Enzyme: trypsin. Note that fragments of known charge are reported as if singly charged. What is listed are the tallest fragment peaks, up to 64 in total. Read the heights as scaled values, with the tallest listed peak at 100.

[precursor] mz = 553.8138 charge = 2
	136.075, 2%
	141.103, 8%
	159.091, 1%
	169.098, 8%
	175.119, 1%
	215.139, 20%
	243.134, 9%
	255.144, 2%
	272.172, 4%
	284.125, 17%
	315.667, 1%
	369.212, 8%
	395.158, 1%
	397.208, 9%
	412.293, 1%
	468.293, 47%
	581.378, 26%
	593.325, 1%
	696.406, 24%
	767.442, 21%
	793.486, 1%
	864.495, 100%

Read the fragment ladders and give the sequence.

With a charge of 2+, the precursor at m/z 553.8138 amounts to 1105.613 Da as a neutral molecule.

Reading from the C-terminal end, the y series starts at water plus a proton (19.018):
y1 175.119: +156.101 = R
y2 272.172: +97.053 = P
y4 468.293: +196.121 = tentatively P + V, order unknown
y5 581.378: +113.085 = L/I
y6 696.406: +115.028 = D
y7 767.442: +71.036 = A
y8 864.495: +97.053 = P
Mass difference, last y ion to MH+: 242.13 = tentatively E + L/I, or K + N, order unknown

The steps fix {242.13}PADL{196.121}PR, where a mass stands for residues that they leave open. Leu and Ile weigh the same, so both are written L.

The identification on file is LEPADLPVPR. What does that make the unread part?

LE accounts for the 242.13 gap (calc. 242.127).
PV accounts for the 196.121 gap (calc. 196.121).
Its calculated mass is 1105.613 Da, and the precursor gives 1105.613.

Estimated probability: 99%
Explained peaks:
175.12: y1
272.17: y2
468.29: y4
581.38: y5
696.41: y6
767.44: y7
864.50: y8
243.13: b2
255.14: y2-NH3
215.14: a2
141.10: int PA-CO
169.10: int PA
284.13: int PAD
397.21: int PADL